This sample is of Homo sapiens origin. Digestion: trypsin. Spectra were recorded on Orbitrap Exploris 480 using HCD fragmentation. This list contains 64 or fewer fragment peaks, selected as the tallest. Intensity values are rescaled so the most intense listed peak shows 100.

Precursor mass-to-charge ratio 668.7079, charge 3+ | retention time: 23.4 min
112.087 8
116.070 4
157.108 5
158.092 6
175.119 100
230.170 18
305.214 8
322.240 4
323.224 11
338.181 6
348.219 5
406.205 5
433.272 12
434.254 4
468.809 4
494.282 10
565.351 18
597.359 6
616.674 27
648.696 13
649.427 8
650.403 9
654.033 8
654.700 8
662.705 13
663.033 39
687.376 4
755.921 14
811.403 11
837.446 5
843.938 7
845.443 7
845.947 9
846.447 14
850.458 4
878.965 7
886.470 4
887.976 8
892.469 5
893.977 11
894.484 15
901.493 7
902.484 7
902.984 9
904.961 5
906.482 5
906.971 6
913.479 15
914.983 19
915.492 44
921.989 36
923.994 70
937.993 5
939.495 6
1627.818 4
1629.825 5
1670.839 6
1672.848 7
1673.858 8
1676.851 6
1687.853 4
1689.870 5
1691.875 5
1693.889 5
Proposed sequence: (+304.21)-QAK(+304.21)QESTEYRR
Certainty: 99%
Other contenders: -
PTMs: a TMTpro tag on the N-terminus and a TMTpro tag on K3 | Elemental formula: C73[13C]14H144N22[15N]4O27 | Mass error: -1.3 ppm | Share of listed intensity explained: 32% | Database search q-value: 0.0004 | Protein match: Vimentin (VIM, P08670) | Residues: 311-321 | Organism: Homo sapiens | Observed mass: 2003.102 Da
Fragment ions:
112.087 8 imm(R-NH3)
116.070 4 unknown
157.108 5 y1-H2O
158.092 6 y1-NH3
175.119 100 y1
230.170 18 unknown
305.214 8 intact tag
322.240 4 unknown
323.224 11 unknown
338.181 6 unknown
348.219 5 unknown
406.205 5 y6 2+
433.272 12 b1
434.254 4 unknown
468.809 4 b3 2+
494.282 10 y3
565.351 18 unknown
597.359 6 b5 2+
616.674 27 unknown
648.696 13 unknown
649.427 8 unknown
650.403 9 unknown
654.033 8 unknown
654.700 8 unknown
662.705 13 prec-H2O 3+
663.033 39 prec-NH3 3+
687.376 4 unknown
755.921 14 b8 2+
811.403 11 y6
837.446 5 b9 2+
843.938 7 unknown
845.443 7 unknown
845.947 9 unknown
846.447 14 unknown
850.458 4 unknown
878.965 7 unknown
886.470 4 unknown
887.976 8 unknown
892.469 5 unknown
893.977 11 unknown
894.484 15 unknown
901.493 7 unknown
902.484 7 unknown
902.984 9 unknown
904.961 5 unknown
906.482 5 unknown
906.971 6 unknown
913.479 15 unknown
914.983 19 unknown
915.492 44 unknown
921.989 36 unknown
923.994 70 unknown
937.993 5 unknown
939.495 6 unknown
1627.818 4 unknown
1629.825 5 unknown
1670.839 6 unknown
1672.848 7 unknown
1673.858 8 unknown
1676.851 6 unknown
1687.853 4 unknown
1689.870 5 unknown
1691.875 5 unknown
1693.889 5 unknown